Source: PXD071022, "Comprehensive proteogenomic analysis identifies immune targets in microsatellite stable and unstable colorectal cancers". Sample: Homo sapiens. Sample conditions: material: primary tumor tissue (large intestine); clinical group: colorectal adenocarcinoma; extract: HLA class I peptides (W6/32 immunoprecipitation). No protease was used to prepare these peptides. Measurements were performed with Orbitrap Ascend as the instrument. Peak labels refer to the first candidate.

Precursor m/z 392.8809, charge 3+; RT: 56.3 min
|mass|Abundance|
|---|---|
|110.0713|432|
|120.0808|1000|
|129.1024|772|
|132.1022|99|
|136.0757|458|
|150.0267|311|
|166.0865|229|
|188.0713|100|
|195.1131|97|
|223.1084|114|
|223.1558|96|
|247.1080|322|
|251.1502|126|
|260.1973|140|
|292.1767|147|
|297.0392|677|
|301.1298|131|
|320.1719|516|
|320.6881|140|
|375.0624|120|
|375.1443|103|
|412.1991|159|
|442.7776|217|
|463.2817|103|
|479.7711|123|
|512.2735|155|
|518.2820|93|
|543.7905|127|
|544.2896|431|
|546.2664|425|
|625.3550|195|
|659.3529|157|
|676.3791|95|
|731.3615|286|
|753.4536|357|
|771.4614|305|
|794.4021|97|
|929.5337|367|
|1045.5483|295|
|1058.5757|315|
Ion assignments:
m/z 132.1022: y1
m/z 518.2820: y4
m/z 320.1719: b2
m/z 546.2664: b4
m/z 659.3529: b5
m/z 292.1767: a2
m/z 136.0757: immonium Y
Possible sequences:
1. RYPEIKEEL | 99%
Calculated mass: 1175.6186 Da
Mass error: +1.9 ppm
Explained intensity: 18%
Backbone bonds with an ion: 4 of 8
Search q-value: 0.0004
From protein: Epithelial sodium channel subunit alpha (SCNN1A, P37088)
Position in protein: 139-147
Taxon: Homo sapiens
Precursor neutral mass: 1175.621 Da
Residues whose order the peaks leave open: R1-Y2, P3-E4, K6-E8